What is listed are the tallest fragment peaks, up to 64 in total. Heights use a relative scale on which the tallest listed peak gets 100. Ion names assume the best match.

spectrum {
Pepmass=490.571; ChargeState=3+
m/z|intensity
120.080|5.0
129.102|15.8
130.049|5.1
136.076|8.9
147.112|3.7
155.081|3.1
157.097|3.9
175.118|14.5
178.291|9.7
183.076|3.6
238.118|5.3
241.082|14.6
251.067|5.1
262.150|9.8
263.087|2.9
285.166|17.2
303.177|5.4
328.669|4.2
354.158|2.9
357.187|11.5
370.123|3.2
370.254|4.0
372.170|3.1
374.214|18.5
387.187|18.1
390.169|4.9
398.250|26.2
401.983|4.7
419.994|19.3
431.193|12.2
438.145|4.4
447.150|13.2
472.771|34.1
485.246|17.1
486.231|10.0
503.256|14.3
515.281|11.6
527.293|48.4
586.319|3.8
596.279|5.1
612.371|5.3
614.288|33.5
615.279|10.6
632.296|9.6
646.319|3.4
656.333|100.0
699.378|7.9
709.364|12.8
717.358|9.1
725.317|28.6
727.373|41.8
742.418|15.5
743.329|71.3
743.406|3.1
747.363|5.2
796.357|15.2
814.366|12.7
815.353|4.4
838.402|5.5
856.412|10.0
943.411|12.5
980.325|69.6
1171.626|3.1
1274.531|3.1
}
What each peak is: y1 +R = 175.118 | y2 +Q = 303.177 | y3 +A = 374.214 | y4 +E = 503.256 | y5 +E[Dehydrated] = 614.288 | y6 +E = 743.329 | y6^2 = 372.170 | y7 +A = 814.366 | y8 +E = 943.411 | b2 +RQ = 285.166 | b3 +L = 398.250 | b4 +E = 527.293 | b5 +E = 656.333 | b5^2 = 328.669 | b6 +A = 727.373 | b7 +E = 856.412 | y3-17 = 357.187 | y4-18 = 485.246 | y4-17 = 486.231 | y5-18 = 596.279 | y6-18 = 725.317 | y7-18 = 796.357 | b6-18 = 709.364 | b7-18 = 838.402 | a3 = 370.254 | a6 = 699.378 | int EE[Dehydrated] = 241.082 | int EE[Dehydrated]E = 370.123
Peptide matches:
  RQLEEAEE[Dehydrated]EAQR (confidence 70%)
  RQLEEAE[Dehydrated]EEAQR (confidence 20%)
Precursor neutral mass: 1468.691 Da

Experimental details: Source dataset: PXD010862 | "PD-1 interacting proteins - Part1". This sample is of Mus musculus origin. Recorded for this sample: material: CD4+ effector T cells; extract: Strep-Tactin affinity purification of PD-1 complexes. The sample was digested using trypsin. Note that the instrument was Orbitrap Fusion Lumos. Fragments with a clear isotope pattern were recalculated as singly charged ions.